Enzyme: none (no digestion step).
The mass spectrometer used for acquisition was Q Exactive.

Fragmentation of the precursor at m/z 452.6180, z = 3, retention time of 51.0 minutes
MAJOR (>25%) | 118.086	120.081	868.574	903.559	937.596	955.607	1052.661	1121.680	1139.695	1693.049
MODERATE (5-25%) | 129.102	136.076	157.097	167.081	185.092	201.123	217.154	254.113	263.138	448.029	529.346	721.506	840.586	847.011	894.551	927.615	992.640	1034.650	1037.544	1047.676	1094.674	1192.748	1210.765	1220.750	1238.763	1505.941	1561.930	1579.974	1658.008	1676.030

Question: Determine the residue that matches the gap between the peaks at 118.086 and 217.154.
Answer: The residue mass of valine (V) is 99.068, which matches the gap of 99.068.

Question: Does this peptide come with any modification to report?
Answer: No modifications to list.

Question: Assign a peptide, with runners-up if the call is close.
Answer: KPRLLLFSPSVV
Certainty: 99%

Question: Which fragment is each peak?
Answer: 1121.680: b10-H2O | 955.607: b8 | 118.086: y1 | 1139.695: b10 | 120.081: imm. F | 937.596: b8-H2O | 868.574: b7 | 1052.661: b9 | 167.081: int. SP-H2O | 185.092: int. SP | 721.506: b6 | 1220.750: b11-H2O | 217.154: y2 | 1210.765: a11 | 1034.650: b9-H2O | 1238.763: b11 | 840.586: a7 | 157.097: int. SP-CO | 927.615: a8